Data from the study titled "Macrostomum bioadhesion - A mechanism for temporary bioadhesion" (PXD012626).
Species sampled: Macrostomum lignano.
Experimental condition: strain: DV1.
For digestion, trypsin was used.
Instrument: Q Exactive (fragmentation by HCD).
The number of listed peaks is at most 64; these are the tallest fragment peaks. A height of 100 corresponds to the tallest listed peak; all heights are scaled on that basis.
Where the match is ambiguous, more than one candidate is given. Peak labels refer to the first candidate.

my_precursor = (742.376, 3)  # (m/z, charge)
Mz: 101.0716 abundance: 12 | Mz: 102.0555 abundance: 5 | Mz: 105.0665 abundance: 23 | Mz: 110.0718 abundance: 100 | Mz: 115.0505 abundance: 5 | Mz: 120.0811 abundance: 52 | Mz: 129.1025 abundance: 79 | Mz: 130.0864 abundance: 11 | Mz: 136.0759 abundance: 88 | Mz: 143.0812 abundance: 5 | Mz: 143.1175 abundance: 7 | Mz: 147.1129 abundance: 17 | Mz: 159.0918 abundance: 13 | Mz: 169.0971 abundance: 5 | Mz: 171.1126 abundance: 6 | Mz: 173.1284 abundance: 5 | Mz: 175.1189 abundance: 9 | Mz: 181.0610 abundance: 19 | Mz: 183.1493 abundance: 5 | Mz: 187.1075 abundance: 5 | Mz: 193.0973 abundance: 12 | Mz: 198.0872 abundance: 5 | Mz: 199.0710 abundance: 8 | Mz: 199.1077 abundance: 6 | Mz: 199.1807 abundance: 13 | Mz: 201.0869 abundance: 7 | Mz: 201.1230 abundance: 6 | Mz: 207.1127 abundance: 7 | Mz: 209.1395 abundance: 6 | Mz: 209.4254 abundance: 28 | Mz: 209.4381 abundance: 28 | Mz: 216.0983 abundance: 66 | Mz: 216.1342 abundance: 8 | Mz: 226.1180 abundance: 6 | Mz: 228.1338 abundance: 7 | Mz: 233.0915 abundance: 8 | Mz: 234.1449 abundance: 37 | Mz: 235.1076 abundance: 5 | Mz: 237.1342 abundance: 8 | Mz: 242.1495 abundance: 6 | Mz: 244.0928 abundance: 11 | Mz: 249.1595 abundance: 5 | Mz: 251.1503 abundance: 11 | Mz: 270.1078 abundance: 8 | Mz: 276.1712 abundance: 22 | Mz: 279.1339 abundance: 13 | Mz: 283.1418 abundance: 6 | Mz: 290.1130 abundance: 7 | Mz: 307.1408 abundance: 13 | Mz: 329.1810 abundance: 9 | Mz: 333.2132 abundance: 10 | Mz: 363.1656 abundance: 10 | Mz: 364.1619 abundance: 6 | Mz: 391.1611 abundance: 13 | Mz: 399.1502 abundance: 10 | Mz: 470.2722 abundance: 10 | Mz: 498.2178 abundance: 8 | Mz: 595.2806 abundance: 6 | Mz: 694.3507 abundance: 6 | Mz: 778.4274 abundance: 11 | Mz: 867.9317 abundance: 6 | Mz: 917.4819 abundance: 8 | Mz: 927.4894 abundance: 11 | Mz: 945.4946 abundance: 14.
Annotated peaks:
mz,ion
147.11,y1 +K
234.14,y2 +S
333.21,y3 +V
470.27,y4 +H
927.49,y8
867.93,y15 2+
216.10,b2 +SQ
363.17,b3 +F
129.10,y1-H2O
130.09,y1-NH3
216.13,y2-H2O
198.09,b2-H2O
199.07,b2-NH3
329.18,KAE internal
101.07,imm. Q
102.06,imm. E
110.07,imm. H
120.08,imm. F
Candidates, best first: {"SQFKAELEDLHSQLEHVSK": "90%"}
Chemical formula: C97H153N27O33; Bonds covered: 8 of 18; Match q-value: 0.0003; Order taken from the database: S1-Q2, A5-H11, S12-E15